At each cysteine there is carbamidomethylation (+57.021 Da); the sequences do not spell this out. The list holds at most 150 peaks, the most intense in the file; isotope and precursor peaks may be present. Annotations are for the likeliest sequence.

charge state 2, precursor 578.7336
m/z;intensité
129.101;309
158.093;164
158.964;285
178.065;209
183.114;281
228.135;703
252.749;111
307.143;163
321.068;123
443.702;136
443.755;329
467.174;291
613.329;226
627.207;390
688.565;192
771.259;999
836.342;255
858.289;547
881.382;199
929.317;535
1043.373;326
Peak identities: y6 771.259; b2 228.135; y7 858.289; y4 627.207; y9 1043.373; y1-H2O 129.101; y3 467.174; y2 307.143; int. CC 321.068
Suggested sequence: INASGSCCCK
Confidence: 99%
PTMs: only the fixed ones; Formula: C42H73N15O17S3; Error: +4.8 ppm; Intensity explained: 57%; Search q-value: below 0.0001; From protein: Phosphoenolpyruvate carboxykinase [GTP] (pckG, A0A0B7H049); Residues the ladder does not order: G5-S6, C9-K10

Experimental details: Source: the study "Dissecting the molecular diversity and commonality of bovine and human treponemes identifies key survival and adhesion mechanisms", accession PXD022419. Cell pellets lysed in SDS/DTT with heating and sonication, FASP digestion with trypsin, desalted; nanoLC on a 50 cm C18 column with a 90 min gradient; Q Exactive data-dependent top-10 HCD. The sample: material: cell pellet. Peptides were produced with trypsin as the protease. What were the spectra measured on? Q Exactive.